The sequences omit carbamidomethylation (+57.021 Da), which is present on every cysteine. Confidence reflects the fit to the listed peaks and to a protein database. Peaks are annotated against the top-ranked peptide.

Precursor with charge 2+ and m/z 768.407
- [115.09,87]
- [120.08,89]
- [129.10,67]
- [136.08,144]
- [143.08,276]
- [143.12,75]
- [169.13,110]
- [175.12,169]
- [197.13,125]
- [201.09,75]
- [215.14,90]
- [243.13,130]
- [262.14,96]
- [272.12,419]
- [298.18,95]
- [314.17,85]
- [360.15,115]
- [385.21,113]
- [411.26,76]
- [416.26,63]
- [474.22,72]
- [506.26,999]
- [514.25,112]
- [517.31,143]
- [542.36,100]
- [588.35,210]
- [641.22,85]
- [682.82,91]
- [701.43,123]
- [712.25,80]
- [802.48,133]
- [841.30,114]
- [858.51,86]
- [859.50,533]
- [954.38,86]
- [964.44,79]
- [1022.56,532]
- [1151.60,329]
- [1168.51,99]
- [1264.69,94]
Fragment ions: 175.12 = y1, 416.26 = y3, 517.31 = y4, 588.35 = y5, 701.43 = y6, 802.48 = y7, 859.50 = y8, 1022.56 = y9, 1151.60 = y10, 1264.69 = y11, 143.08 = b2, 272.12 = b3, 385.21 = b4, 514.25 = b5, 115.09 = a2, 197.13 = internal TL-H2O, 201.09 = internal AE, 215.14 = internal TL, 243.13 = internal EL, 314.17 = internal AEL, 136.08 = Y immonium
Candidate peptides:
#1 AAELEYGTLATLQR (confidence 0.99)
Molecular formula: C67H110N18O23; Theoretical neutral mass: 1534.7991 Da; Matched intensity: 60%; Backbone bonds with an ion: 11 of 13; Precursor neutral mass: 1534.799 Da

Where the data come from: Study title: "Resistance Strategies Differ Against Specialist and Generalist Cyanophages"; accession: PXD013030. Experimental condition: organism: Synechococcus; treatment: uninfected. Proteins were subjected to digestion with trypsin. MS2 spectra: HCD, acquired on Q Exactive.